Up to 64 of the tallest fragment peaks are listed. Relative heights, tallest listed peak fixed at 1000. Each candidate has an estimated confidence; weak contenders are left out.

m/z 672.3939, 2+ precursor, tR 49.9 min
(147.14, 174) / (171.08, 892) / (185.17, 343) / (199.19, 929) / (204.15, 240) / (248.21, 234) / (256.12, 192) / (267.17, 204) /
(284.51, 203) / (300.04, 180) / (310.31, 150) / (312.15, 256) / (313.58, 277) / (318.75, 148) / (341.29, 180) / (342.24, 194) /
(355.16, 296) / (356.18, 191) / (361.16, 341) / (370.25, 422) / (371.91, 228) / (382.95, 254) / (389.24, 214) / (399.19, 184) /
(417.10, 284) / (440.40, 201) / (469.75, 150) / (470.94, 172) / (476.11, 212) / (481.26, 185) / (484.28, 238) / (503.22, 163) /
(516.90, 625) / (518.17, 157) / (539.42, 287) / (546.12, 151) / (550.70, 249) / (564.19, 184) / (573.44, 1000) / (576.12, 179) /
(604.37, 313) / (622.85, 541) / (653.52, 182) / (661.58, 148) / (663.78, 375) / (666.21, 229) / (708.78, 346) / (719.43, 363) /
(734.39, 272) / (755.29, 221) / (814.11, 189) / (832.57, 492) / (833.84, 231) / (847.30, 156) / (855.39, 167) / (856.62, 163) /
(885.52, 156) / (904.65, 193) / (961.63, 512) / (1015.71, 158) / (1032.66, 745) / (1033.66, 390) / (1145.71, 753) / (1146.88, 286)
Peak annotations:
y1 +K: 147.14
y2 +T: 248.21
y3 +L: 361.16
y4 +D: 476.11
y5 +K: 604.37
y6 +D: 719.43
y7 +I: 832.57
y7 2+: 417.10
y8 +E: 961.63
y8 2+: 481.26
y9 +A: 1032.66
y9 2+: 516.90
y10 +I: 1145.71
y10 2+: 573.44
y11 2+ +V: 622.85
b2 +VV: 199.19
b3 +I: 312.15
a2: 171.08
a4: 355.16
a5: 484.28
prec-H2O 2+: 663.78
y9 M+1: 1033.66
y10 M+1: 1146.88
Candidate peptides: {"VVIAEIDKDLTK": 0.99}
Molecular formula: C60H106N14O20; Calculated monoisotopic mass: 1342.7708 Da; Error: +1.8 ppm; Share of listed intensity explained: 55%; Protein match: Host cell attachment protein (BK022_07055, A0A1S1P7E1); Residues: 125-136; Measured neutral mass: 1342.773 Da; Order not shown by the fragments: none

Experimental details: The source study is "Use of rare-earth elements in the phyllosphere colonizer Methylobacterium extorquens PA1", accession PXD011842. Species: Methylorubrum extorquens PA1. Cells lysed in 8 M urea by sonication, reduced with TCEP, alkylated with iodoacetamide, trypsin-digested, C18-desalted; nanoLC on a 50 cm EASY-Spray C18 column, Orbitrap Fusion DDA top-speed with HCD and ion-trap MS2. Sample conditions: strain: PA1; material: bacterial cells. Digestion of the proteins employed trypsin. Mass spectrometer Orbitrap Fusion, fragmentation HCD. The fragment scans are low resolution (about ±0.5 m/z).